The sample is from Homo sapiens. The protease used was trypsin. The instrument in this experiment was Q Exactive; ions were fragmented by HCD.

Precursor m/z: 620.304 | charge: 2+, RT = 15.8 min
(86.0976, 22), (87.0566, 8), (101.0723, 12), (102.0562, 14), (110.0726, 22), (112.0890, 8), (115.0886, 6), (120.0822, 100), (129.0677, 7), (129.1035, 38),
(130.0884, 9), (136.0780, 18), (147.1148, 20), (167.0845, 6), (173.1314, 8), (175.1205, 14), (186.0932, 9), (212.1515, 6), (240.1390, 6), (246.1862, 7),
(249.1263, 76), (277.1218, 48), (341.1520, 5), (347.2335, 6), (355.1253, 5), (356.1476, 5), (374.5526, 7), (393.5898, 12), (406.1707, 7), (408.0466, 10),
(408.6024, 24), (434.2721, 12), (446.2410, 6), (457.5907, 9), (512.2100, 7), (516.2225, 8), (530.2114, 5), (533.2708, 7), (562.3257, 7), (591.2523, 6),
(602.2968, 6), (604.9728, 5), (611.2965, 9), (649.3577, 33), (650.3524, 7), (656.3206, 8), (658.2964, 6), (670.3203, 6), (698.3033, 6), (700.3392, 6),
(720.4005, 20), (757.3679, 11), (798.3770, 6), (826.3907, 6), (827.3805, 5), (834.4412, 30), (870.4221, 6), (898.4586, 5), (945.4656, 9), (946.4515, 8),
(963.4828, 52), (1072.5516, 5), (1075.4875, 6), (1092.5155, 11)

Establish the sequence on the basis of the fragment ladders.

Precursor (2+) at m/z 620.304: neutral mass 1238.593 Da.

Beginning at water plus a proton (19.018), read the y ions from the C-terminus:
y1 147.1148: +128.0970 = K
y2 246.1862: +99.0714 = V
y3 347.2335: +101.0473 = T
y4 434.2721: +87.0386 = S
y5 562.3257: +128.0536 = Q
y6 649.3577: +87.0320 = S
y7 720.4005: +71.0428 = A
y8 834.4412: +114.0407 = N
y9 963.4828: +129.0416 = E
y10 1092.5155: +129.0327 = E
Step from the final y ion to the whole peptide (MH+): 147.09 = F

The b-ion series, read from the N-terminus, with a start of 1.007 (one proton):
b2 277.1218: +276.1145 = a gap that could be E + F
b3 406.1707: +129.0489 = E
b5 591.2523: +185.0816 = a gap that could be A + N, or G + Q

We match the spectrum to FEENASQSTVK, calculated mass 1238.578 Da.

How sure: confident
Ions assigned: 120.0822 immonium F | 249.1263 a2 | 963.4828 y9 | 277.1218 b2 | 129.1035 y1-H2O | 649.3577 y6 | 834.4412 y8 | 720.4005 y7 | 147.1148 y1 | 102.0562 immonium E | 434.2721 y4 | 101.0723 immonium Q | 1092.5155 y10 | 945.4656 y9-H2O | 130.0884 y1-NH3 | 611.2965 precursor-H2O++ | 946.4515 y9-NH3 | 87.0566 immonium N | 406.1707 b3 | 562.3257 y5 | 246.1862 y2 | 347.2335 y3 | 1075.4875 b10-H2O | 591.2523 b5